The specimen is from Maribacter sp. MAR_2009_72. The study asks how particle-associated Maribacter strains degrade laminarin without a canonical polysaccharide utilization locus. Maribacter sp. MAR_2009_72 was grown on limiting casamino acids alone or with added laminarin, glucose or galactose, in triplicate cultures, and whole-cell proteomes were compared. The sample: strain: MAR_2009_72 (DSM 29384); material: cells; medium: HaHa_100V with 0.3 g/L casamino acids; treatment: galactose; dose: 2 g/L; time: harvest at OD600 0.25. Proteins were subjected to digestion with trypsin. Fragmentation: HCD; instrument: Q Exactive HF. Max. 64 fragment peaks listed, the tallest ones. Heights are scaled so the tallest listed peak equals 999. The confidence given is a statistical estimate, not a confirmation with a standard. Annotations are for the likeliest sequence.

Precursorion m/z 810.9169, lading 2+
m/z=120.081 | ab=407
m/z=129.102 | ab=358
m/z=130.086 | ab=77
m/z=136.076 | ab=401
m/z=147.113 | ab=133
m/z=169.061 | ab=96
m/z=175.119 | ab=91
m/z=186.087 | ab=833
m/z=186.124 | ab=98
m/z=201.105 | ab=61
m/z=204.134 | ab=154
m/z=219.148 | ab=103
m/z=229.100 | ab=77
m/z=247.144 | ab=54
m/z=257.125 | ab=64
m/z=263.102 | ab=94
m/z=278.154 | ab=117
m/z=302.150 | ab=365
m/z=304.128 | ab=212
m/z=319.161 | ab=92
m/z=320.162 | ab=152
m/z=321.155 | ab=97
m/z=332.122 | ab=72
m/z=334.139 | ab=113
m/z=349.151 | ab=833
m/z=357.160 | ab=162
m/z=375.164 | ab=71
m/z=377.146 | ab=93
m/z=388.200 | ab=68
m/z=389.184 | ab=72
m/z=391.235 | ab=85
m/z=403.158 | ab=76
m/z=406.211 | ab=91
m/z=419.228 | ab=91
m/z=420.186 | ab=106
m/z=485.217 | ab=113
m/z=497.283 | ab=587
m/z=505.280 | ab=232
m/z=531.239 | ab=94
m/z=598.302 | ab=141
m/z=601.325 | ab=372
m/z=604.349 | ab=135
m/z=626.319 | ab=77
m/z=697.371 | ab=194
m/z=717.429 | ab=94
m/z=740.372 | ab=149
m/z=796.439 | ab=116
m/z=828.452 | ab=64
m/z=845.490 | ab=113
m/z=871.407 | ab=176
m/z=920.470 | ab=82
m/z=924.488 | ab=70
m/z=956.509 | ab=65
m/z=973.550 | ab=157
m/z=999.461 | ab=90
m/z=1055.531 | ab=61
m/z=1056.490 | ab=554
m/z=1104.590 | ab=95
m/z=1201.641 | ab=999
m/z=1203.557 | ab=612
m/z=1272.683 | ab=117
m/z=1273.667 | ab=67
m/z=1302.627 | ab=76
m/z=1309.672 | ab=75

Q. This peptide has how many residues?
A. Length: 14 residues.

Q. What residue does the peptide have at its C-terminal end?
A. Residue: lysine (K).

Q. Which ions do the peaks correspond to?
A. 129.10 y1-H2O | 130.09 y1-NH3 | 136.08 imm Y | 147.11 y1 | 169.06 b2-NH3 | 186.09 b2 | 201.11 int(PM-CO) | 229.10 int(PM) | 257.13 int(QQ) | 278.15 y2 | 321.16 a3 | 332.12 b3-NH3 | 349.15 b3 | 357.16 int(PMQ) | 388.20 y3-H2O | 389.18 y3-NH3 | 403.16 b4-NH3 | 406.21 y3 | 420.19 b4 | 485.22 int(PMQQ) | 505.28 y4 | 598.30 int(PMQQL) | 601.33 y10^2+ | 604.35 y5 | 697.37 int(PMQQLV) | 717.43 y6 | 845.49 y7 | 973.55 y8 | 1104.59 y9 | 1201.64 y10 | 1272.68 y11

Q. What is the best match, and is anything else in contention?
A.
1) ANYAPMQQLVVQMK [secure, 99%]
Looks chimeric with: ATFVFGQMNEPPGAR, charge 2, m/z 811.39; its peaks: 175.12 y1 | 320.16 b3 | 419.23 b4 | 497.28 y5 | 740.37 y7 | 871.41 y8 | 999.46 y9 | 1056.49 y10 | 1203.56 y11 | 1302.63 y12